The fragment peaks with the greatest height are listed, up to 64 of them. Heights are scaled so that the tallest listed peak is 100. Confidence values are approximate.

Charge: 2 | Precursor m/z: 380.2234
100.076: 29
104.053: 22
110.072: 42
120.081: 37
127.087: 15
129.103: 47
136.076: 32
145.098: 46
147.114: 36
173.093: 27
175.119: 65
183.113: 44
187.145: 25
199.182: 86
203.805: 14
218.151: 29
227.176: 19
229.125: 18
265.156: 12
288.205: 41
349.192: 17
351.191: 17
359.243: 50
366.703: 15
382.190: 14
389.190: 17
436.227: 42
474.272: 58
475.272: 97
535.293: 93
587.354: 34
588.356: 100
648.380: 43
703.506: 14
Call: ATLDLAR
Match confidence: 90%
Modifications: none
Bond coverage: 4 of 6
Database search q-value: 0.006
From protein: Ubiquinone biosynthesis monooxygenase COQ6, mitochondrial (COQ6, P53318)
Residues: 123-129
Taxon: Saccharomyces cerevisiae
Residues the ladder does not order: A1-T2, L5-A6
Identified fragments:
y1	175.119
y4	474.272
y3	359.243
a2	145.098
y5	587.354
b2	173.093
y4-17^2	229.125

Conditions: The sample is from Saccharomyces cerevisiae. Cleavage enzyme: trypsin. Tandem mass spectra were obtained by HCD.